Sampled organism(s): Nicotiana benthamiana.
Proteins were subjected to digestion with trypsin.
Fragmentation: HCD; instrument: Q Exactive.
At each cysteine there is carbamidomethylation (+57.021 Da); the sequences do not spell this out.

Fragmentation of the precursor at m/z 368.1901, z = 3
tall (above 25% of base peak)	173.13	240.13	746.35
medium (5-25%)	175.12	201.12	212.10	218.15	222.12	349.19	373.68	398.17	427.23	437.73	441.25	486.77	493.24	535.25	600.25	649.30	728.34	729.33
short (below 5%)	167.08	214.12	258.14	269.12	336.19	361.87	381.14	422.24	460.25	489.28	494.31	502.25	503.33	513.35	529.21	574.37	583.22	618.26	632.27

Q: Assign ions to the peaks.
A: 201.12 is a2+ | 212.10 is internal-PN | 218.15 is y2+ | 240.13 is internal-EK-H2O | 258.14 is internal-EK | 269.12 is internal-PNG | 349.19 is y3+ | 373.68 is y7++ | 398.17 is internal-PNGE | 437.73 is y8++ | 493.24 is y9-H2O++ | 502.25 is y9++ | 529.21 is internal-PNGEM | 535.25 is y5+ | 600.25 is internal-PNGEMA | 632.27 is y6-NH3+ | 649.30 is y6+ | 728.34 is y7-H2O+ | 729.33 is y7-NH3+ | 746.35 is y7+

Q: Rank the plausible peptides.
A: VEKPNGEMAK
Match confidence: 0.99

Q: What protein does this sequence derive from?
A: Eukaryotic translation initiation factor 3 subunit J-A-like (LOC104231997, A0A1U7X149, Nicotiana sylvestris), residues 203 to 212; number of other genes with the same peptide: 1.